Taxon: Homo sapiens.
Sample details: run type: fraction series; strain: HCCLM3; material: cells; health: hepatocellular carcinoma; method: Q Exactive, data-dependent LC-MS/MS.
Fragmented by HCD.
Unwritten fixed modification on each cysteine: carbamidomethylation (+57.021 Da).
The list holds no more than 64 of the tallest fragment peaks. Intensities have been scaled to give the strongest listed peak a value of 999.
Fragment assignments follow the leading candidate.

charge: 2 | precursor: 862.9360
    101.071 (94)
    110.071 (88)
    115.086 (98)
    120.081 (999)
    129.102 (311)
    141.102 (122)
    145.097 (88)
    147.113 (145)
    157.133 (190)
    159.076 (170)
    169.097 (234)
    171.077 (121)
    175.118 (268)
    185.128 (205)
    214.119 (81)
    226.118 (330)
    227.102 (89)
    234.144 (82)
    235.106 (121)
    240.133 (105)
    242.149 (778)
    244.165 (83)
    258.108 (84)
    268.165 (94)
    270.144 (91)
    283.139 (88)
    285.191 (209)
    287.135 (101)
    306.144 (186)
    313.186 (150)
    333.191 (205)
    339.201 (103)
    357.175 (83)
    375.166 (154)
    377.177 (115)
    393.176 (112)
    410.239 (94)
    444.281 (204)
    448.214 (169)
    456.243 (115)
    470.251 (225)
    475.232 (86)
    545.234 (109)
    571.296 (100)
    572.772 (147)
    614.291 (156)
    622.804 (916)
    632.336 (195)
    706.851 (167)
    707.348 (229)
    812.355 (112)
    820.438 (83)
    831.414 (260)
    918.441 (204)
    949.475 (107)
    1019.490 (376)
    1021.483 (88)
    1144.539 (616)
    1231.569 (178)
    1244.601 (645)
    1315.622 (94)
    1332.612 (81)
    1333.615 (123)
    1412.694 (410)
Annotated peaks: immonium Q (101.071), a2 (157.133), y1 (175.118), b2 (185.128), int(GAP) (226.118), int(APA) (240.133), b3 (242.149), int(PQG) (283.139), a4 (285.191), b4 (313.186), int(LGAP) (339.201), y3 (377.177), b5 (410.239), y4 (448.214), y12-NH3^2 (614.291), y12^2 (622.804), y6 (632.336), y14^2 (706.851), y14^2 iso1 (707.348), y10 (1019.490), y12 (1244.601), y14 (1412.694)
Putative IDs:
#1 ALGAPAPQGCAVALASDR - 0.99
Modifications: only the fixed ones; Theoretical neutral mass: 1723.8676 Da; Mass error: -5.9 ppm; Bonds covered: 10 of 17; From protein: Valine--tRNA ligase (VARS1, P26640); Species: Homo sapiens; Residues whose order the peaks leave open: A1-L2, P7-Q8, G9-V12, A13-L14, S16-D17